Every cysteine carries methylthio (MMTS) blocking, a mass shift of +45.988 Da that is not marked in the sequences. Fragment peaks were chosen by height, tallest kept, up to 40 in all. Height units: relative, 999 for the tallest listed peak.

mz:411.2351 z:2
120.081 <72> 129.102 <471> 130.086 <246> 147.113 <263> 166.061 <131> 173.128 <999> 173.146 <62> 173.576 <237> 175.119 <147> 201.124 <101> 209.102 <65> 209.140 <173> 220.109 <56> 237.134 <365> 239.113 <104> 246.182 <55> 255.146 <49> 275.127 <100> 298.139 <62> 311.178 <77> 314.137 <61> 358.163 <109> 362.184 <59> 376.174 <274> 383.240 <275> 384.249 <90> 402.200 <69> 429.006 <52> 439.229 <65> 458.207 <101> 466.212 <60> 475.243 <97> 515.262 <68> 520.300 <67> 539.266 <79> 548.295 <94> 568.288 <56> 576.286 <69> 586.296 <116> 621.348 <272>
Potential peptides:
#1 SITHHVK	98%
Formula: C36H60N12O10
Share of listed intensity explained: 72%
Backbone bonds with an ion: 5 of 6
Precursor neutral mass: 820.456 Da
Cleavage: one end was not made by the enzyme
Order not fixed by the main ion series: S1-I2
Ion assignments: [(173.128, "a2"), (129.102, "y1-H2O"), (237.134, "internal HV"), (383.240, "y3"), (376.174, "internal THH"), (621.348, "y5"), (147.113, "y1"), (130.086, "y1-NH3"), (209.140, "internal HV-CO"), (358.163, "internal THH-H2O"), (239.113, "internal TH"), (201.124, "b2"), (275.127, "internal HH"), (475.243, "internal THHV"), (548.295, "a5"), (311.178, "y5++"), (576.286, "b5"), (520.300, "y4"), (439.229, "b4"), (246.182, "y2")]

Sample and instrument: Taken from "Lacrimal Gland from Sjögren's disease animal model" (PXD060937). Sample source (organism): Mus musculus. Sample conditions: material: lacrimal gland; strain: BALB/c; health: healthy control; time: 38 weeks of age; extract: urea lysate, S-Trap tryptic digest. The protease used was trypsin. Instrument and fragmentation method: Orbitrap Fusion ETD, HCD.